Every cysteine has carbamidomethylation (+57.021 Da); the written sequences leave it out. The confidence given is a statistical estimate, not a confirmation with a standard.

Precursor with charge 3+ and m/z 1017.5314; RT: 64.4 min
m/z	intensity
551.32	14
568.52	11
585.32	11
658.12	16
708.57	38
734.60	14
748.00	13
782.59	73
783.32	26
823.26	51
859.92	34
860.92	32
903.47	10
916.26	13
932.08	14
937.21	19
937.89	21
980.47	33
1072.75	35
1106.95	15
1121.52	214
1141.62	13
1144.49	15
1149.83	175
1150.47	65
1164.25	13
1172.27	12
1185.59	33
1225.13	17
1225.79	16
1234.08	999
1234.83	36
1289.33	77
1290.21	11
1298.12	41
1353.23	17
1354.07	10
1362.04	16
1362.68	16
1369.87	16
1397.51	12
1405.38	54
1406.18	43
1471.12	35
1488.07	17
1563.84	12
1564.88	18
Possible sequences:
- QISQQPAGPPAQQRPPPQGGPPQPGPGPQR (fairly high, 90%)
PTMs: none
Mass error: +4.2 ppm
Intensity explained: 64%
Cleavages seen: 7 of 29
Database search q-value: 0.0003
From protein: Synapsin-1 (SYN1, P17599)
Residues: 447-476
Neutral mass: 3049.572 Da
Residues whose order the peaks leave open: Q1-I2, S3-Q5, P6-A7, P10-R14, P15-Q23, P24-R30
Fragment ions:
708.57,y7
782.59,y16++
1072.75,y21++
1121.52,y22++
1149.83,y23++
1234.08,y25++
1405.38,y28++

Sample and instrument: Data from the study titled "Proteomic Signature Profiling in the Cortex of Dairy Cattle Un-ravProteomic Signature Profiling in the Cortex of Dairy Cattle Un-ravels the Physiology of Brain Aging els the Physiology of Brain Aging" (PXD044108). The material is from Bos taurus. Experimental condition: material: brain cortex; health: healthy; treatment: adult (7-12 years). Proteolytic enzyme: trypsin. Run on LTQ Orbitrap, fragmented with CID. MS2 resolution: low (0.5 m/z tolerance).